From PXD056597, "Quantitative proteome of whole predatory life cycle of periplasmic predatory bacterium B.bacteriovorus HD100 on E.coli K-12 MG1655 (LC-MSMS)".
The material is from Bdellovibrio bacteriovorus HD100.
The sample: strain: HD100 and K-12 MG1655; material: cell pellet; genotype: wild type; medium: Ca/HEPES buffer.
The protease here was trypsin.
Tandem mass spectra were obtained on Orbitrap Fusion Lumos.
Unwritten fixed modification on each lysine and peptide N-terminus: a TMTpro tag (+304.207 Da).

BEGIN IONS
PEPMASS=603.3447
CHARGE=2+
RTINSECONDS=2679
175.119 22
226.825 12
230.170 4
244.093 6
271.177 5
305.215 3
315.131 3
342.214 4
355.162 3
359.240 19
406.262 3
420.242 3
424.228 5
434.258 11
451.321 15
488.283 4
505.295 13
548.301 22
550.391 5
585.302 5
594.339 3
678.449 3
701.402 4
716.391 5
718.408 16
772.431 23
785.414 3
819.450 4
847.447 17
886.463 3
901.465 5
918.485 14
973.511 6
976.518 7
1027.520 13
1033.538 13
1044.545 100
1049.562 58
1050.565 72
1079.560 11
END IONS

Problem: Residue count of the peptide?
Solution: The peptide has 8 residues.

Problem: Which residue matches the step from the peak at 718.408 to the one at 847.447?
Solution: gap=129.039; residue=glutamate (E); residue mass=129.043

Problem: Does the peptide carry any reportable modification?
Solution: No modifications to list.

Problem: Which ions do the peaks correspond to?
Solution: 175.119 [y1], 359.240 [y3], 488.283 [y4], 772.431 [y7], 434.258 [b1], 505.295 [b2], 718.408 [b4], 847.447 [b5], 918.485 [b6], 271.177 [y2-NH3], 342.214 [y3-NH3], 585.302 [y5-NH3], 901.465 [b6-NH3], 406.262 [a1], 819.450 [a5], 594.339 [precursor-H2O 2+], 315.131 [int NEA], 305.215 [tag ion]

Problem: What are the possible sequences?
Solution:
  EAVNEALR, probability 0.99

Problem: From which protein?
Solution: Chaperone protein ClpB (clpB, Q6MIV0), residues 739 to 746.

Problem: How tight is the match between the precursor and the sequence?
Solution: The m/z should be 603.3441 in theory, so the error is +1.0 ppm.

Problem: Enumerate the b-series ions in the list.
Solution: b1, b2, b4, b5 and b6.

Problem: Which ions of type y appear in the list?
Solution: y1, y3, y4 and y7.